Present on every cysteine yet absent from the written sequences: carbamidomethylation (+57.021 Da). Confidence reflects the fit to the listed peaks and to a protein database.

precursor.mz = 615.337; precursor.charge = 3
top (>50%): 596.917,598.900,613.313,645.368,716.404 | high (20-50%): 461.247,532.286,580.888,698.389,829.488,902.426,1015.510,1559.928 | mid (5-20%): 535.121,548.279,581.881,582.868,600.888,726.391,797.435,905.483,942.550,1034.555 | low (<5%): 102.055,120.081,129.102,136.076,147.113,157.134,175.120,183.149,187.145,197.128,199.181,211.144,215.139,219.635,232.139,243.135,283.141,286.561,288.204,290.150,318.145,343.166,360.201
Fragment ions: {"y1": 175.120, "y2": 232.139, "y3": 360.201, "y4": 461.247, "y5": 532.286, "y6": 645.368, "y7": 716.404, "y8": 829.488, "b2": 318.145, "b8": 902.426, "b9": 1015.510, "y7-H2O": 698.389, "a2": 290.150, "int. EL-CO": 215.139, "int. EL": 243.135, "imm. E": 102.055}
Ranking:
1. W(+31.99)VGGVELELIALATQGR	0.85
Mods: dioxidation on W1
Molecular formula: C82H134N22O26
Calculated monoisotopic mass: 1842.9840 Da
Intensity explained: 43%
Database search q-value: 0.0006
From protein: T-complex protein 1 subunit epsilon (BN1205_047080, B9PUM9)
Location: 320-336
Order not shown by the fragments: W1-V2, G3-E8

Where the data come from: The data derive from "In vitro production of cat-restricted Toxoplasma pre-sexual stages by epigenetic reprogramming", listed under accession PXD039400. The study covers Homo sapiens and Toxoplasma gondii RH. For digestion, trypsin was used. MS instrument: Q Exactive HF.